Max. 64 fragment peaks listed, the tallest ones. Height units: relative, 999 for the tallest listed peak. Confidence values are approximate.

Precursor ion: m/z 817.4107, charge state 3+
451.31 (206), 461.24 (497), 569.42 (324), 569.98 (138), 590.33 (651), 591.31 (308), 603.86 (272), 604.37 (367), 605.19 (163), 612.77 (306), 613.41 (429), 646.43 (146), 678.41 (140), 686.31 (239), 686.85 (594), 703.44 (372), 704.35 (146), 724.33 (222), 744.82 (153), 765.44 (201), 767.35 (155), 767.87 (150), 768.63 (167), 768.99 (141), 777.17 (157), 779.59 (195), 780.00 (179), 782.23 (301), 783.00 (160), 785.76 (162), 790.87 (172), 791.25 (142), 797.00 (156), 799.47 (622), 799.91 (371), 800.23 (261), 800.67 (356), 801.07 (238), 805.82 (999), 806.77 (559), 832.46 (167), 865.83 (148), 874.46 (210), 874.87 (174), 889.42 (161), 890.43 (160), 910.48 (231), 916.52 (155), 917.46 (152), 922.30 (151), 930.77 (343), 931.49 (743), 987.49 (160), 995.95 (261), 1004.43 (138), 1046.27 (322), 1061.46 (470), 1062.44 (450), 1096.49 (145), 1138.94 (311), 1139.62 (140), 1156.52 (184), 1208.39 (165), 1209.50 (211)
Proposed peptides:
1. (tmtpro)-LIDYTGSTSFGDWLETNAR | 0.99
Mods: a TMTpro tag on the N-terminus
Elemental formula: C103[13C]7H165N25[15N]2O36
Monoisotopic mass: 2449.2086 Da
Protein's organism: Streptomyces formicae
Measured neutral mass: 2449.210 Da
Residues whose order the peaks leave open: L1-D3, Y4-T5, G6-S9, N17-A18
Marked peaks: 461.24 is y4 | 590.33 is y5 +E | 703.44 is y6 +L | 889.42 is y7 +W | 1004.43 is y8 +D | 1061.46 is y9 +G | 1208.39 is y10 +F | 646.43 is b3 +(tmtpro)-LID | 910.48 is b5 +YT | 874.46 is b13^2 | 930.77 is b14^2 +L | 1046.27 is b16^2 +ET | 1138.94 is b18^2 +NA | 987.49 is y8-17 | 686.31 is y6-17 or b10-18^2 | 591.31 is y5 M+1 | 704.35 is y6 M+1

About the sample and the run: Sample origin: Streptomyces formicae. Conditions of this sample: material: whole-cell biomass; medium: SFM agar; time: 5 days growth. Enzyme used for proteolysis: trypsin. The mass spectrometer used was Orbitrap Eclipse, with CID as the fragmentation method. Expect fragment mass errors of up to 0.5 m/z.